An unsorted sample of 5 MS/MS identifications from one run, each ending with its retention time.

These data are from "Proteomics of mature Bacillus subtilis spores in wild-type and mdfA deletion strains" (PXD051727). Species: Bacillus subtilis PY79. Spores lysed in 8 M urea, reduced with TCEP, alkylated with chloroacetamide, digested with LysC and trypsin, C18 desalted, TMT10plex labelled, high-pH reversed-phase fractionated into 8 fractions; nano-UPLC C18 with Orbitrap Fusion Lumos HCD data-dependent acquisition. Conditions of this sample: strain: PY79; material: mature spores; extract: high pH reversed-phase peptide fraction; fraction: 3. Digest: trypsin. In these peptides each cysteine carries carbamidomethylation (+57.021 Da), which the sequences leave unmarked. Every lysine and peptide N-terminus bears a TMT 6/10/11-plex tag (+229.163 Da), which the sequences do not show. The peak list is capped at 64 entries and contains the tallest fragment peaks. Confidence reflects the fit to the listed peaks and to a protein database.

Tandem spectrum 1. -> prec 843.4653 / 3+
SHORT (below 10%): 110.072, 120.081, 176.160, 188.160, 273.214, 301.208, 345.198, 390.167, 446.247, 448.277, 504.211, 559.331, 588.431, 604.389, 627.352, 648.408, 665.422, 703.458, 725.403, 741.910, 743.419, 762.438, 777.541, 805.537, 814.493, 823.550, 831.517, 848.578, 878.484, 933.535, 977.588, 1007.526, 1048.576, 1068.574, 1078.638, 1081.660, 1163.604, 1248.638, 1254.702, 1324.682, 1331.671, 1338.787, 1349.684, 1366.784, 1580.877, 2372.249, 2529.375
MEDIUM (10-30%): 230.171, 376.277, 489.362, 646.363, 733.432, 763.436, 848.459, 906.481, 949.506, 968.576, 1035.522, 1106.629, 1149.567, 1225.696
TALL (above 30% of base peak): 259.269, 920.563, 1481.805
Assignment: AFKN[Deamidated]GEFIDVTNEDLK
Confidence: confident
Runners-up: n/a
Interpreted peaks: Imm-F at 120.081, tag ion at 230.171, a1 at 273.214, b1 at 301.208, y1 at 376.277, b2 at 448.277, y2 at 489.362, y3 at 604.389, b7++ at 627.352, y4 at 733.432, a3 at 777.541, b3 at 805.537, b4 at 920.563, b5 at 977.588, a6 at 1078.638, b6 at 1106.629, a8 at 1338.787, b8 at 1366.784, b9 at 1481.805, b10 at 1580.877
RT: 83.0 min

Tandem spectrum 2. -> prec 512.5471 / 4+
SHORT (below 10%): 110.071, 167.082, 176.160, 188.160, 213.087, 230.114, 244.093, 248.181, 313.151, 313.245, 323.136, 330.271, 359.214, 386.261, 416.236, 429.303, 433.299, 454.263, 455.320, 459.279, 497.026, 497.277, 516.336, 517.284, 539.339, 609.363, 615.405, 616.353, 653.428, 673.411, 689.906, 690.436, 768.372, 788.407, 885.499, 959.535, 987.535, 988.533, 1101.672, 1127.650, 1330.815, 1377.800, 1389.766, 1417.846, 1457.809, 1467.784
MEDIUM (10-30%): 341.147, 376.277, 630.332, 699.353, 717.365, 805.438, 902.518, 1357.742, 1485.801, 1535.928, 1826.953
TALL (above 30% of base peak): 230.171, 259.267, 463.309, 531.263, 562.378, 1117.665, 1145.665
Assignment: EGDVSAKPN[Deamidated]QVSK
Confidence: fairly confident
Runners-up: n/a
Interpreted peaks: internal PN[Deamidated] at 213.087, tag ion at 230.171, internal N[Deamidated]Q at 244.093, internal PN[Deamidated]Q at 341.147, b1 at 359.214, y1 at 376.277, b2 at 416.236, internal AK at 429.303, internal KP at 455.320, y2 at 463.309, internal SAK at 516.336, b3 at 531.263, y3 at 562.378, internal VSAK at 615.405, b4 at 630.332, y4-NH3 at 673.411, y4 at 690.436, b5-H2O at 699.353, b5 at 717.365, b6 at 788.407, y6-NH3 at 885.499, y6 at 902.518, a7 at 1117.665, b7-H2O at 1127.650, b7 at 1145.665, y8 at 1330.815, b9 at 1357.742, y9 at 1417.846, a10 at 1457.809, b10-H2O at 1467.784, b10 at 1485.801
RT: 33.5 min

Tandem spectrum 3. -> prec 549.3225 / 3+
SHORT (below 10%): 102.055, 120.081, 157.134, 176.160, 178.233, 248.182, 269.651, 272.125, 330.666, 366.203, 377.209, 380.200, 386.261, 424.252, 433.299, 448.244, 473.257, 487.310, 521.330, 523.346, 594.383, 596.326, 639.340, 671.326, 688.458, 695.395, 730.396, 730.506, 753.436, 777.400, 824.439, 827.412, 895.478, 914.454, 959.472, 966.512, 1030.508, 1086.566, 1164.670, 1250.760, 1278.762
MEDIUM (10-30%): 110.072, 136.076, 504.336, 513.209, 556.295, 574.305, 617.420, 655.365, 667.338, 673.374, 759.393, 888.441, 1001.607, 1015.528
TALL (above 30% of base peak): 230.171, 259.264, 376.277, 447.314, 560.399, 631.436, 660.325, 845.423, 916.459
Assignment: NETVGN[Deamidated]AVALAK
Confidence: confident
Runners-up: n/a
Interpreted peaks: Imm-E at 102.055, tag ion at 230.171, internal VGN[Deamidated] at 272.125, y1 at 376.277, y2 at 447.314, b2 at 473.257, b3-H2O at 556.295, y3 at 560.399, b3 at 574.305, y4 at 631.436, b4-H2O at 655.365, b4 at 673.374, b5 at 730.396, y5 at 730.506, b6-H2O at 827.412, b6 at 845.423, b7 at 916.459, b8 at 1015.528, b9 at 1086.566
RT: 58.1 min

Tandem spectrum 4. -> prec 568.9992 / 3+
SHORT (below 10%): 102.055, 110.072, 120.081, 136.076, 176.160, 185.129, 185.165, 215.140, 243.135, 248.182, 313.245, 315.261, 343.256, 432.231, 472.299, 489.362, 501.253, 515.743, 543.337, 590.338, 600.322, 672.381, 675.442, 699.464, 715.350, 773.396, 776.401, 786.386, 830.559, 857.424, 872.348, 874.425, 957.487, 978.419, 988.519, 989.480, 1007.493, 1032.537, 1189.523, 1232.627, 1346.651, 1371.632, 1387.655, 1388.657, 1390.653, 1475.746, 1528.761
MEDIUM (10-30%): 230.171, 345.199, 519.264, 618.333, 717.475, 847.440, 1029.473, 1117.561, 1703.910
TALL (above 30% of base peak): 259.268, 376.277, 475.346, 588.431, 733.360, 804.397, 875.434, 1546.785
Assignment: N[Deamidated]SSVDAALELVK
Confidence: confident
Runners-up: n/a
Interpreted peaks: Imm-E at 102.055, internal AL at 185.129, internal LE-CO at 215.140, tag ion at 230.171, internal LE at 243.135, b1 at 345.199, y1 at 376.277, b2 at 432.231, y2 at 475.346, b3-H2O at 501.253, b3 at 519.264, y3 at 588.431, a4 at 590.338, b4-H2O at 600.322, b4 at 618.333, y4-H2O at 699.464, b5-H2O at 715.350, y4 at 717.475, b5 at 733.360, a6 at 776.401, b6-H2O at 786.386, b6 at 804.397, y5 at 830.559, a7 at 847.440, b7-H2O at 857.424, b7 at 875.434, b8 at 988.519, b9 at 1117.561
RT: 85.2 min

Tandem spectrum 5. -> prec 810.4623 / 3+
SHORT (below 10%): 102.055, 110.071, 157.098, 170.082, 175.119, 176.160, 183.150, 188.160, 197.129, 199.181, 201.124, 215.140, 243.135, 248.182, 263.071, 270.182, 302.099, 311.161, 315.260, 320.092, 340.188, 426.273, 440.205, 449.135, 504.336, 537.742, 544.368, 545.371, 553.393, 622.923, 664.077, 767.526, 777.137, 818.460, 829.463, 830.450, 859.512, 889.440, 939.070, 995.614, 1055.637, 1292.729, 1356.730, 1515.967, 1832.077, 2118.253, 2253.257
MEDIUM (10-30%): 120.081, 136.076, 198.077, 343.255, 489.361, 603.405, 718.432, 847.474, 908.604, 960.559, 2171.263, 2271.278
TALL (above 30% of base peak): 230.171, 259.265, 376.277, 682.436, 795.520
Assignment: LPIELIM[Oxidation]DGEIIEN[Deamidated]NLK
Confidence: confident
Runners-up: n/a
Interpreted peaks: Imm-E at 102.055, tag ion at 230.171, internal DGE at 302.099, a1 at 315.260, internal M[Oxidation]DG at 320.092, internal PIE at 340.188, b1 at 343.255, y1 at 376.277, internal M[Oxidation]DGE at 449.135, y2 at 489.361, b3 at 553.393, y3 at 603.405, b4 at 682.436, y4 at 718.432, a5 at 767.526, b5 at 795.520, y5-H2O at 829.463, y5-NH3 at 830.450, y5 at 847.474, b6 at 908.604, y6 at 960.559, b7 at 1055.637, b10-CH4SO at 1292.729, b10 at 1356.730
RT: 102.6 min